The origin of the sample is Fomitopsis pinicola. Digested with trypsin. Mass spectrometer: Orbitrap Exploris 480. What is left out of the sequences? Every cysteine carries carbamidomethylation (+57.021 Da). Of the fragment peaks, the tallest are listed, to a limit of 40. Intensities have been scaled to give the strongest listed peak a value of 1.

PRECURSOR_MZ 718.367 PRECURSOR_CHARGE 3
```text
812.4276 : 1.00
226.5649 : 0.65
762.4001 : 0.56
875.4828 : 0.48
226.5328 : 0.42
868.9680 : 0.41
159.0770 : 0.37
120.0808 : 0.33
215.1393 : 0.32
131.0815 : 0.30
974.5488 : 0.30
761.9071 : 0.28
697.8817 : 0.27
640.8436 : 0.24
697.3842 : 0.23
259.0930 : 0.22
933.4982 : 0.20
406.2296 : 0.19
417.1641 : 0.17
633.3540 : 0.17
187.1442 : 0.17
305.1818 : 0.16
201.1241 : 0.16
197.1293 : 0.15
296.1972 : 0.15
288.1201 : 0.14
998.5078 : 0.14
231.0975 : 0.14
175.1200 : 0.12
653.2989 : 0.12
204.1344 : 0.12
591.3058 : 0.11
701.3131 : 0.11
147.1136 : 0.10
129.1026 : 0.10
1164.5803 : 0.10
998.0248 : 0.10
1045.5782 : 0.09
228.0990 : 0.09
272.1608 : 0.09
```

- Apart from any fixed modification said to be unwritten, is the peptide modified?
  No, none to report.

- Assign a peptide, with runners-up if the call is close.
  #1 SAEEITEIVGEYGARPLYR | 0.99

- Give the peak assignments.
  175.1200 is y1+, 591.3058 is y10++, 640.8436 is y11++, 697.3842 is y12++, 761.9071 is y13++, 812.4276 is y14++, 868.9680 is y15++, 933.4982 is y16++, 998.0248 is y17++, 159.0770 is b2+, 288.1201 is b3+, 417.1641 is b4+, 1164.5803 is y10-NH3+, 131.0815 is a2+, 697.8817 is y12++ isotope
Looks chimeric with: LTVTASSTTSGTAVIENLTTGK (3+), giving 147.1136 is y1+, 204.1344 is y2+, 215.1393 is b2+, 305.1818 is y3+, 406.2296 is y4+, 762.4001 is y7+, 875.4828 is y8+, 974.5488 is y9+